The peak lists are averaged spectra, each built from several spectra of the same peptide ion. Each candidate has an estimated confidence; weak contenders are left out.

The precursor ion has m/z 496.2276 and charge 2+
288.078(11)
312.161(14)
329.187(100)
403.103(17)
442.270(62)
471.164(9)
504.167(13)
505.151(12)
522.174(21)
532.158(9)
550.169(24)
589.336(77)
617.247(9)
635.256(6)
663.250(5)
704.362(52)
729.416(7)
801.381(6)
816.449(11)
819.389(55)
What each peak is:
ion	m/z
b3	288.078
y3-17	312.161
y3	329.187
b4	403.103
y4	442.270
a5	522.174
b5-18	532.158
b5	550.169
y5	589.336
a6	635.256
b6	663.250
y6	704.362
y7-18	801.381
y7	819.389
Sequence: GDDDFIPGR
Certainty: 99%
Mods: none | Calculated mass: 990.4407 Da | Order not shown by the fragments: G1-D2, P7-R9

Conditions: Taxon: Zea mays. Fragmentation technique: CID.